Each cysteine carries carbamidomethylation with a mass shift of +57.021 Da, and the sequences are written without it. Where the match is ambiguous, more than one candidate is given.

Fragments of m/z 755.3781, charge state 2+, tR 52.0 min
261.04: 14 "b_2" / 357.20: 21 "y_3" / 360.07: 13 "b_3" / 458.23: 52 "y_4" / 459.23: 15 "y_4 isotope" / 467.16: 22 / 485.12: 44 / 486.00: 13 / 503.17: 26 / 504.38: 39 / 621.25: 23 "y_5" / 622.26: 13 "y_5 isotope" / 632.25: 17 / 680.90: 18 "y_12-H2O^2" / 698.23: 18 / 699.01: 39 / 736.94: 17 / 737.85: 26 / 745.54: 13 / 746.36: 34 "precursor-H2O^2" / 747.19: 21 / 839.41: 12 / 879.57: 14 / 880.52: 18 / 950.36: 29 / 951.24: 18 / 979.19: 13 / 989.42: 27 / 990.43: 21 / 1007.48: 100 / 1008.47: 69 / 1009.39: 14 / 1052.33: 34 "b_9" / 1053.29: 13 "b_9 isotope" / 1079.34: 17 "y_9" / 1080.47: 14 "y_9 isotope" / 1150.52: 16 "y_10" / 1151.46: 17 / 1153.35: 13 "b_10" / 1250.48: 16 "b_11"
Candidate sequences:
* MEVATDEIYTPIK, favoured
* MEVATDELYTPIK, outside chance
Mass alone cannot separate the I and L versions.

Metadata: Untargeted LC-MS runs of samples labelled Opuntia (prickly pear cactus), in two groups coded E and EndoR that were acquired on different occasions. The digest was prepared with trypsin. Method used for fragmentation: CID. Fragments were measured at unit resolution, so match them within 0.5 m/z.